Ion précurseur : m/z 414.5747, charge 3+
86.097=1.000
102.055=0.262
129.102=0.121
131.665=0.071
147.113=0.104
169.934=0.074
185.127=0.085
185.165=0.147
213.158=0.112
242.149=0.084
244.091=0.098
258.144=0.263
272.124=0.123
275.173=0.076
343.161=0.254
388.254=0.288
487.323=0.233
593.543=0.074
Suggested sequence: VGDAVEALVLQK
Chance of being right: 99%
Next best: none in contention
Formula: C55H96N14O18; Matched intensity: 94%; Backbone bonds with an ion: 6 of 11
Ions assigned: 147.113 y1 +K | 275.173 y2 +Q | 388.254 y3 +L | 487.323 y4 +V | 272.124 b3 +VGD | 343.161 b4 +A | 258.144 y2-NH3 | 129.102 a2 | 185.127 internal AL | 185.165 internal LV-CO | 213.158 internal LV | 242.149 internal LQ | 244.091 internal GDA | 86.097 immonium L/I | 102.055 immonium E

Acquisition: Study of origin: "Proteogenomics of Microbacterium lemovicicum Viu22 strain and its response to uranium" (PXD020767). The sample was prepared from Microbacterium sp. LEw-1055. Conditions of this sample: strain: Viu22. Digest: trypsin. Instrument used: Q Exactive HF.